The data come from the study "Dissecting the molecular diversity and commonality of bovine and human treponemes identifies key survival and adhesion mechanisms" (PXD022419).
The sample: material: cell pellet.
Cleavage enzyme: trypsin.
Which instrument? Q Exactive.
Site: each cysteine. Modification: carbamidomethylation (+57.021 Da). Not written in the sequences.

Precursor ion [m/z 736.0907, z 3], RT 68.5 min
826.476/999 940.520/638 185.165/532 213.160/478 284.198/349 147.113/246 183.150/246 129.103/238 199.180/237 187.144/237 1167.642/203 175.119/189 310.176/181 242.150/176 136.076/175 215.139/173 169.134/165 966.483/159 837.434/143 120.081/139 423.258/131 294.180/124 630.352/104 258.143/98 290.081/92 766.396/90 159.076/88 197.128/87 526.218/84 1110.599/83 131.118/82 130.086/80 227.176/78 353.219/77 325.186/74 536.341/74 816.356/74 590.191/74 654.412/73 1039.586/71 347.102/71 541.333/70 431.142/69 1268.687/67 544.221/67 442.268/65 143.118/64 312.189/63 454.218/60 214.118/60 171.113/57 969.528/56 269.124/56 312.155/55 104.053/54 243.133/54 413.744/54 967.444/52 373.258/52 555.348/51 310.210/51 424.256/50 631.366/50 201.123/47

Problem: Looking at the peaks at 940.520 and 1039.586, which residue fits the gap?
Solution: The spacing comes out at 99.066. That corresponds to valine (V), residue mass 99.068.

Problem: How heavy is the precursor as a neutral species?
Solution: In daltons, 2205.250, from (m/z − 1.00728) × 3.

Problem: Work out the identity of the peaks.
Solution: y1 +R 175.119, y3 +VV 373.258, y5 +QE 630.352, y7 +PV 826.476, y7^2 413.744, y8 +N 940.520, y9 +V 1039.586, y11 +GA 1167.642, y12 +T 1268.687, b2 +IV 213.160, b3 +A 284.198, b6 +LSA 555.348, b7 +V 654.412, a2 185.165, internal-VA-CO 143.118, internal-SA 159.076, internal-PV-CO 169.134, internal-VA 171.113, internal-PV 197.128, internal-LS 201.123, internal-VN 214.118, internal-SAV 258.143, internal-PVQ 325.186

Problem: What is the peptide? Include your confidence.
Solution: IVALSAVVNATGAVNPVQEVVR
Confidence: confident, 99%

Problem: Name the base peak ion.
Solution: The peak at m/z 826.476 belongs to y7, i.e. the last 7 residues (PVQEVVR), charge 1+.